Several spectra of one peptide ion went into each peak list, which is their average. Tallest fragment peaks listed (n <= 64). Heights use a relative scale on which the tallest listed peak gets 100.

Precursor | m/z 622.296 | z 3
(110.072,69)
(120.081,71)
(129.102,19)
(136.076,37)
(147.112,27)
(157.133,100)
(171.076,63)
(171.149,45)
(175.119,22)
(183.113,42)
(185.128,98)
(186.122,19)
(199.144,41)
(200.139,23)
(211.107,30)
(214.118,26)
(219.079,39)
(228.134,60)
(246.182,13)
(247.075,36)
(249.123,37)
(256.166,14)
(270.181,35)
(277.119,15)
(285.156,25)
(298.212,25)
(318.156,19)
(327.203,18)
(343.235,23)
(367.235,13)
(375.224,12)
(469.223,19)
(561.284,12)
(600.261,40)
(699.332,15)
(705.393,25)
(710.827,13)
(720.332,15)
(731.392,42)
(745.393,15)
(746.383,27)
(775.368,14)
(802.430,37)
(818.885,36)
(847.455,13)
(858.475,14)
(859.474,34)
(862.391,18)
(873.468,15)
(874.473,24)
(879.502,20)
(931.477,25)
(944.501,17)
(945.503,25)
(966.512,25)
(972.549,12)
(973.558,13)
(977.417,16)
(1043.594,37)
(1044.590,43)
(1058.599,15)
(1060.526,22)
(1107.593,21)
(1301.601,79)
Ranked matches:
#1 LNPTHPN(+0.98)IDYVMYMR [70%]
#2 LN(+0.98)PTHPNIDYVMYMR [30%]
Organism: Escherichia coli
Fragment annotation under the best match: 175.119 y1, 469.223 y3, 600.261 y4, 699.332 y5, 862.391 y6, 977.417 y7, 720.332 y11++, 228.134 b2, 775.368 b7, 211.107 b2-NH3, 200.139 a2, 110.072 immonium H, 136.076 immonium Y

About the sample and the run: The biological material was derived from Escherichia coli. Fragmentation used: HCD.